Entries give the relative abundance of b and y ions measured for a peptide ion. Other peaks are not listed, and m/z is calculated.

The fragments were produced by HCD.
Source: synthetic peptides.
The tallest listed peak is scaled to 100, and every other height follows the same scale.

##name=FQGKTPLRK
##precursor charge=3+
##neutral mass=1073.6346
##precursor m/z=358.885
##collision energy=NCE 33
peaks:
147.113 → 5 y1+,
257.179 → 14 y4++,
276.134 → 5 b2+,
303.214 → 7 y2+,
307.703 → 3 y5++,
333.156 → 1 b3+,
400.261 → 3 y7++,
416.298 → 16 y3+,
464.290 → 2 y8++,
513.351 → 100 y4+,
614.398 → 43 y5+,
742.493 → 5 y6+,
799.515 → 5 y7+

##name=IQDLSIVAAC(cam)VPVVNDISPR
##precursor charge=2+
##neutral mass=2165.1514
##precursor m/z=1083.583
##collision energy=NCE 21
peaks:
242.150 → 3 b2+,
272.172 → 11 y2+,
357.177 → 6 b3+,
359.204 → 12 y3+,
470.261 → 7 b4+,
472.288 → 3 y4+,
557.293 → 6 b5+,
587.315 → 3 y5+,
670.377 → 16 b6+,
701.358 → 12 y6+,
769.445 → 16 b7+,
800.426 → 8 y7+,
840.483 → 18 b8+,
911.520 → 18 b9+,
996.547 → 100 y9+,
1071.550 → 14 b10+,
1095.616 → 21 y10+,
1170.619 → 26 b11+,
1255.646 → 42 y11+,
1326.683 → 42 y12+,
1397.721 → 52 y13+,
1465.808 → 3 b14+,
1496.789 → 27 y14+,
1609.873 → 3 y15+,
1696.905 → 6 y16+

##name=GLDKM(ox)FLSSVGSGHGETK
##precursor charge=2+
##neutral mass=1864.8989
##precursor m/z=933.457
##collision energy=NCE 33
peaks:
248.160 → 30 y2+,
414.235 → 16 b4+,
434.225 → 31 y4+,
561.270 → 32 b5+,
571.283 → 21 y5+,
628.305 → 32 y6+,
708.339 → 18 b6+,
715.337 → 17 y7+,
772.358 → 69 y8+,
790.891 → 20 y15++,
871.427 → 28 y9+,
958.459 → 45 y10+,
1045.491 → 100 y11+,
1158.575 → 50 y12+,
1305.643 → 65 y13+

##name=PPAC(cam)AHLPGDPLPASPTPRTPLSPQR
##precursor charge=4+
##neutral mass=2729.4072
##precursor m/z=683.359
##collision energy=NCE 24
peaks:
175.119 → 3 y1+,
317.642 → 6 b6++,
374.184 → 9 b7++,
422.710 → 2 b8++,
451.221 → 3 b9++,
508.735 → 59 b10++,
557.261 → 7 b11++,
572.325 → 7 y16+++,
613.803 → 25 b12++,
625.354 → 6 y11++,
634.277 → 10 b6+,
662.025 → 39 y19+++,
668.870 → 7 y12++,
678.679 → 2 b20+++,
697.848 → 1 b14++,
699.720 → 4 y20+++,
704.389 → 5 y13++,
747.361 → 31 b7+,
752.915 → 100 y14++,
809.457 → 4 y15++,
840.414 → 2 b17++,
846.108 → 1 y24+++,
857.984 → 53 y16++,
878.459 → 5 y25+++,
915.497 → 2 y17++,
944.008 → 4 y18++,
992.534 → 17 y19++,
1016.462 → 7 b10+,
1226.599 → 5 b12+

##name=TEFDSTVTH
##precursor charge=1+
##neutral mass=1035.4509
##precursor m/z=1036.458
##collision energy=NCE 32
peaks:
156.077 → 100 y1+,
231.098 → 43 b2+,
257.124 → 74 y2+,
356.193 → 20 y3+,
378.166 → 11 b3+,
457.241 → 10 y4+,
493.193 → 29 b4+,
544.273 → 10 y5+,
580.225 → 5 b5+,
659.299 → 5 y6+,
681.273 → 6 b6+,
806.368 → 8 y7+,
881.389 → 2 b8+

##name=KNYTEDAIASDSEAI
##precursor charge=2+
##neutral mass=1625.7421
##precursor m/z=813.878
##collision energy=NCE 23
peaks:
132.102 → 10 y1+,
203.139 → 44 y2+,
243.145 → 2 b2+,
332.182 → 6 y3+,
406.208 → 7 b3+,
419.214 → 6 y4+,
468.227 → 5 b8++,
503.746 → 9 b9++,
507.256 → 5 b4+,
534.241 → 4 y5+,
547.262 → 4 b10++,
604.775 → 8 b11++,
621.273 → 15 y6+,
636.299 → 12 b5+,
648.291 → 20 b12++,
692.310 → 39 y7+,
712.812 → 27 b13++,
748.331 → 33 b14++,
751.326 → 10 b6+,
805.394 → 17 y8+,
822.363 → 25 b7+,
876.431 → 2 y9+,
935.447 → 100 b8+,
991.458 → 1 y10+,
1006.484 → 49 b9+,
1093.516 → 14 b10+,
1120.500 → 1 y11+,
1208.543 → 15 b11+,
1221.548 → 1 y12+,
1295.575 → 8 b12+,
1424.618 → 12 b13+,
1495.655 → 2 b14+

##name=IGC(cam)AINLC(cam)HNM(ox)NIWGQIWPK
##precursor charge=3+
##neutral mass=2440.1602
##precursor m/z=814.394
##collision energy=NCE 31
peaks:
147.113 → 19 y1+,
171.113 → 13 b2+,
244.166 → 100 y2+,
331.143 → 34 b3+,
402.181 → 28 b4+,
430.245 → 42 y3+,
515.265 → 4 b5+,
728.409 → 29 y6+,
770.380 → 7 y12++,
850.395 → 8 y13++,
906.937 → 5 y14++,
914.488 → 40 y7+,
949.927 → 4 b16++,
963.959 → 17 y15++,
1020.501 → 17 y16++,
1056.019 → 17 y17++,
1164.545 → 15 y19++,
1402.694 → 5 y11+

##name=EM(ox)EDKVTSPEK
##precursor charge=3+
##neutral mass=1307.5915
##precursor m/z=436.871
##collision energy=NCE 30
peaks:
147.113 → 27 y1+,
187.108 → 9 y3++,
230.624 → 4 y4++,
276.155 → 10 y2+,
277.085 → 6 b2+,
281.148 → 3 y5++,
373.208 → 100 y3+,
394.729 → 12 y7++,
425.187 → 1 b7++,
452.243 → 12 y8++,
460.240 → 65 y4+,
516.764 → 24 y9++,
561.288 → 79 y5+,
590.282 → 9 y10++,
660.356 → 23 y6+,
788.451 → 3 y7+,
903.478 → 1 y8+

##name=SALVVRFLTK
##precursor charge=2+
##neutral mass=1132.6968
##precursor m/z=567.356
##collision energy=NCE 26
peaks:
147.113 → 37 y1+,
159.076 → 23 b2+,
248.160 → 52 y2+,
272.160 → 58 b3+,
361.245 → 5 y3+,
371.229 → 22 b4+,
431.779 → 23 y7++,
488.321 → 100 y8++,
494.303 → 3 b9++,
508.313 → 8 y4+,
523.840 → 14 y9++,
626.398 → 12 b6+,
664.414 → 23 y5+,
763.482 → 70 y6+,
773.467 → 12 b7+,
862.551 → 68 y7+,
886.551 → 59 b8+,
975.635 → 26 y8+,
987.599 → 47 b9+

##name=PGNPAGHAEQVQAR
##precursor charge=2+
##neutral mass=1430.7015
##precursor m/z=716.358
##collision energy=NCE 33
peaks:
155.081 → 27 b2+,
175.119 → 19 y1+,
246.156 → 9 y2+,
269.124 → 58 b3+,
366.177 → 11 b4+,
374.215 → 11 y3+,
437.214 → 6 b5+,
469.744 → 18 y8++,
473.283 → 8 y4+,
480.220 → 2 b10++,
494.236 → 6 b6+,
498.254 → 14 y9++,
529.754 → 1 b11++,
533.773 → 10 y10++,
582.299 → 100 y11++,
593.784 → 1 b12++,
601.342 → 16 y5+,
629.302 → 1 b13++,
631.295 → 17 b7+,
639.321 → 18 y12++,
667.832 → 18 y13++,
702.332 → 6 b8+,
730.384 → 26 y6+,
801.421 → 54 y7+,
831.374 → 4 b9+,
938.480 → 31 y8+,
959.433 → 4 b10+,
995.502 → 54 y9+,
1058.501 → 3 b11+,
1066.539 → 17 y10+,
1163.592 → 39 y11+,
1334.656 → 3 y13+

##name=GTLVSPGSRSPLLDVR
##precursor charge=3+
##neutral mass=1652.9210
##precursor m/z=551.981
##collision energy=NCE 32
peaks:
159.076 → 5 b2+,
175.119 → 6 y1+,
195.111 → 1 y3++,
272.160 → 9 b3+,
274.187 → 87 y2+,
308.195 → 1 y5++,
356.721 → 1 y6++,
371.229 → 3 b4+,
389.214 → 1 y3+,
400.237 → 1 y7++,
458.261 → 2 b5+,
502.298 → 1 y4+,
520.280 → 1 b11++,
521.804 → 1 y9++,
550.315 → 4 y10++,
555.314 → 1 b6+,
598.841 → 48 y11++,
633.364 → 3 b13++,
642.357 → 100 y12++,
690.878 → 1 b14++,
691.891 → 62 y13++,
712.435 → 3 y6+,
740.412 → 1 b15++,
748.433 → 23 y14++,
799.467 → 2 y7+

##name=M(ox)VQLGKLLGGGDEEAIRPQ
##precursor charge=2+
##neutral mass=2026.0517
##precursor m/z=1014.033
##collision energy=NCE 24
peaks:
244.129 → 18 y2+,
247.111 → 7 b2+,
375.170 → 29 b3+,
400.230 → 30 y3+,
488.254 → 20 b4+,
513.314 → 6 y4+,
545.275 → 10 b5+,
584.352 → 14 y5+,
673.370 → 13 b6+,
713.394 → 10 y6+,
741.899 → 6 y14++,
770.410 → 6 y15++,
786.454 → 37 b7+,
826.952 → 17 y16++,
842.437 → 31 y7+,
890.981 → 30 y17++,
892.472 → 61 b17++,
899.538 → 48 b8+,
940.515 → 5 y18++,
940.999 → 10 b18++,
956.560 → 15 b9+,
957.464 → 3 y8+,
1071.506 → 31 y10+,
1128.528 → 100 y11+,
1185.630 → 20 b12+,
1241.612 → 60 y12+,
1314.672 → 4 b13+,
1354.696 → 48 y13+,
1443.715 → 5 b14+,
1482.791 → 10 y14+,
1539.812 → 29 y15+,
1627.836 → 9 b16+,
1652.897 → 11 y16+,
1780.955 → 4 y17+,
1783.937 → 6 b17+